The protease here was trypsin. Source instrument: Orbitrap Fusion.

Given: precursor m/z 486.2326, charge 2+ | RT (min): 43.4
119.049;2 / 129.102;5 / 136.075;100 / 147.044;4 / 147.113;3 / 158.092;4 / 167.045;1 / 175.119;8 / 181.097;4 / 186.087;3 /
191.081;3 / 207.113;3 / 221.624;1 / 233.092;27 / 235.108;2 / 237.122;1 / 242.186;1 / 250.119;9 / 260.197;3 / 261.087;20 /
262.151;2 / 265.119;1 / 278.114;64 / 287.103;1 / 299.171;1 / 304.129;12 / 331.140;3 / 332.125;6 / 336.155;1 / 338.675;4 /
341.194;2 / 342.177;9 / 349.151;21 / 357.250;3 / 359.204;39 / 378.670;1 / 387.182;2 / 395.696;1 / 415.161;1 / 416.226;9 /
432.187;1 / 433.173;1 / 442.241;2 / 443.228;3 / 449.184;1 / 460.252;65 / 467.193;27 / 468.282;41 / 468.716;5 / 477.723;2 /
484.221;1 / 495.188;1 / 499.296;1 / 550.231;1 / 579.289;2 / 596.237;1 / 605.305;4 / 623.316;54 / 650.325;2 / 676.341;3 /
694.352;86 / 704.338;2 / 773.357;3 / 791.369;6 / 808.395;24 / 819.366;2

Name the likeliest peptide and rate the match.
YNAYTPSR
Match confidence: 99%

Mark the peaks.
{"Imm-Y": 136.08, "y1-NH3": 158.09, "y1": 175.12, "internal NA": 186.09, "internal AY-CO": 207.11, "y4-H2O^2+": 221.62, "internal AY": 235.11, "internal YT-CO": 237.12, "a2": 250.12, "b2-NH3": 261.09, "y2": 262.15, "internal YT": 265.12, "b2": 278.11, "b3-H2O": 331.14, "b3-NH3": 332.13, "internal AYT": 336.16, "y6-H2O^2+": 338.68, "y3-H2O": 341.19, "y3-NH3": 342.18, "b3": 349.15, "y3": 359.20, "y7-H2O^2+": 395.70, "y4-H2O": 442.24, "y4-NH3": 443.23, "y4": 460.25, "parent-NH3^2+": 477.72, "b4-NH3": 495.19, "b5-NH3": 596.24, "y5-H2O": 605.31, "y5": 623.32, "y6-H2O": 676.34, "y6": 694.35, "y7-NH3": 791.37, "y7": 808.40}

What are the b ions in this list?
b2 and b3.

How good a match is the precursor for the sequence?
The m/z should be 486.2327 in theory, so the error is -0.2 ppm.

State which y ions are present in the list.
y1, y2, y3, y4, y5, y6 and y7.